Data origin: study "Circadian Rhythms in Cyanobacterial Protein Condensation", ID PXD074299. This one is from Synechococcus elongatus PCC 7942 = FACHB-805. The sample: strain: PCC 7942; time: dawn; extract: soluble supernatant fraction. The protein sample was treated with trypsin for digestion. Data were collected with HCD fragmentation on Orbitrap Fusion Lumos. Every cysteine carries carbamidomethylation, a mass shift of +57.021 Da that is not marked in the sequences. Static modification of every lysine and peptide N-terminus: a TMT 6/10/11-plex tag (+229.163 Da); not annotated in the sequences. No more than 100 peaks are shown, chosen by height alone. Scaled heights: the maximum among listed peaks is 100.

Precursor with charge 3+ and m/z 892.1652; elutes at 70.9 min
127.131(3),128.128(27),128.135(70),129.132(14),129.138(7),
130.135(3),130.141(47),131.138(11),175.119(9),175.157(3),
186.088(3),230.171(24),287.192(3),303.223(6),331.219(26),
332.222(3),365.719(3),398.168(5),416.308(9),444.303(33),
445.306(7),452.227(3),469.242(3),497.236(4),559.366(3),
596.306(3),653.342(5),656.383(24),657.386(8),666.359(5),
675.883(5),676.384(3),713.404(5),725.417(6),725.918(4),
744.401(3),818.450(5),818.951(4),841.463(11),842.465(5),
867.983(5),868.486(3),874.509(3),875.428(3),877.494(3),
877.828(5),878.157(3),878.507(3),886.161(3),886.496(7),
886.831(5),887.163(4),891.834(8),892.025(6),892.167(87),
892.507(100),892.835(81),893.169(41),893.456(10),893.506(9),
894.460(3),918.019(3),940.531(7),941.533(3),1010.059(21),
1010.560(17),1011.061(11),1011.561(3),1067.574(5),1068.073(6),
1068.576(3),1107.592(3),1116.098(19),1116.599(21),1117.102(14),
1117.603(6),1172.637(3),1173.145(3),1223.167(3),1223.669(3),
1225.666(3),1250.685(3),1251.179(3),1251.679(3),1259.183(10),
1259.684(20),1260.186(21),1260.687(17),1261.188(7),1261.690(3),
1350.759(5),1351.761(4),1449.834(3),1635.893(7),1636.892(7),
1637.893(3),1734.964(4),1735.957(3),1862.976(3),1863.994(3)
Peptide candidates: {"TLPN[+0.9840]GQVVGEVTKPETINYR": 0.99}
Mods: deamidation on N4; Elemental formula: C113[13C]8H198N28[15N]2O37; Theoretical neutral mass: 2673.4743 Da; Intensity explained: 85%; Residues whose order the peaks leave open: G9-E10, T12-E15, T16-I17, N18-Y19
Ions assigned: y1 (175.12), y3 (452.23), y5 (666.36), y9 (1350.76), y9++ (675.88), y10 (1449.83), y10++ (725.42), y12 (1635.89), y12++ (818.45), y13 (1734.96), y13++ (867.98), y16++ (1010.06), y17++ (1067.57), y18++ (1116.10), y18+++ (744.40), y19++ (1172.64), b1 (331.22), b2 (444.30), b4 (656.38), b5 (713.40), b6 (841.46), b7 (940.53), b10 (1225.67), b19++ (1250.69), y7-NH3 (875.43), y18-NH3++ (1107.59), a1 (303.22), a2 (416.31), parent-H2O+++ (886.16), parent-NH3+++ (886.50), parent+++ (892.17), int. GQ (186.09), int. PN[+0.9840]GQ (398.17), int. PN[+0.9840]GQV (497.24), int. PN[+0.9840]GQVV (596.31), tag ion (230.17), reporter ion (127.13), reporter ion (128.13), reporter ion (128.14), reporter ion (129.13), reporter ion (129.14), reporter ion (130.14), reporter ion (130.14), reporter ion (131.14), b1 isotope (332.22), b2 isotope (445.31), b4 isotope (657.39), y9++ isotope (676.38), y10++ isotope (725.92), y12++ isotope (818.95), b6 isotope (842.47), y13++ isotope (868.49), parent-NH3+++ isotope (886.83), parent-NH3+++ 2nd isotope (887.16), parent+++ isotope (892.51), parent+++ 2nd isotope (892.84), parent+++ 3rd isotope (893.17), b7 isotope (941.53), y16++ isotope (1010.56), y16++ 2nd isotope (1011.06), y16++ 3rd isotope (1011.56), y17++ isotope (1068.07), y17++ 2nd isotope (1068.58), y18++ isotope (1116.60), y18++ 2nd isotope (1117.10), y18++ 3rd isotope (1117.60), y19++ isotope (1173.15), b19++ isotope (1251.18), b19++ 2nd isotope (1251.68), y9 isotope (1351.76), y12 isotope (1636.89), y12 2nd isotope (1637.89), y13 isotope (1735.96)